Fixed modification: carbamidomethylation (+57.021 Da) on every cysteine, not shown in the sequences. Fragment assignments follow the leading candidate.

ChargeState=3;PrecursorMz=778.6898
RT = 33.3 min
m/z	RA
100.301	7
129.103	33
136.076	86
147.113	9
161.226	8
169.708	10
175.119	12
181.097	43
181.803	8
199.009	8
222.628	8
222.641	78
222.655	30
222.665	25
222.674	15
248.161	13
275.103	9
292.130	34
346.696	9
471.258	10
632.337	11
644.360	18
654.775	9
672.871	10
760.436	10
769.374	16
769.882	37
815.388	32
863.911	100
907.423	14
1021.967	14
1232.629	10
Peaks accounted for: 147.113 (y1 +K), 248.161 (y2 +T), 632.337 (y6), 760.436 (y7 +K), 815.388 (y14++), 863.911 (y15++ +P), 907.423 (y16++ +S), 292.130 (b2 +YQ), 129.103 (y1-H2O), 275.103 (b2-NH3), 136.076 (immonium Y)
Assignment: YQNNSPPNNDDQWKNNGVTK with an M+1 precursor
Certainty: 75%
Close rivals: YQNN[Deamidated]SPPNNDDQWKNNGVTK (prob. 5%); YQN[Deamidated]NSPPNNDDQWKNNGVTK (prob. 5%)
From protein: Uroplakin-1b (UPK1B, O75841); Species: Homo sapiens

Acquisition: Taxonomy: Homo sapiens. Sample details: material: bladder tissue; method: LC-MS/MS, Q Exactive HF. Protein digestion was performed with trypsin. Ions fragmented via HCD.